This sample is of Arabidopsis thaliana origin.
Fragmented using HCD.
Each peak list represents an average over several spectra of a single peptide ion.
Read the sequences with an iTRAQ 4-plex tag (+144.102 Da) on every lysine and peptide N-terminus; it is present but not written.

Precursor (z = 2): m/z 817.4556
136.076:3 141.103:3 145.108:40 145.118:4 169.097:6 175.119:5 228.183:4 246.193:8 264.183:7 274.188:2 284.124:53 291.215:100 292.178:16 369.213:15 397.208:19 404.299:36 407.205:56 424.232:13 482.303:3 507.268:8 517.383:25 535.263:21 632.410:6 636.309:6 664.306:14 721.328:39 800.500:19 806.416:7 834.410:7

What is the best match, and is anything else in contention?
FDQEGLPADLIK
Conf.: 0.99

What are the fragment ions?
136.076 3 none
141.103 3 int. PA-CO
145.108 40 intact tag
145.118 4 none
169.097 6 int. PA
175.119 5 none
228.183 4 none
246.193 8 none
264.183 7 a1
274.188 2 y1-NH3
284.124 53 int. PAD
291.215 100 y1
292.178 16 b1
369.213 15 none
397.208 19 int. EGLP
404.299 36 y2
407.205 56 b2
424.232 13 none
482.303 3 none
507.268 8 a3
517.383 25 y3
535.263 21 b3
632.410 6 y4
636.309 6 a4
664.306 14 b4
721.328 39 b5
800.500 19 y6
806.416 7 a6
834.410 7 b6

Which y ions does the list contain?
y1, y2, y3, y4 and y6.

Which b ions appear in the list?
b1, b2, b3, b4, b5 and b6.

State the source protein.
Lipoxygenase 2, chloroplastic (LOX2, P38418), residues 632 to 643.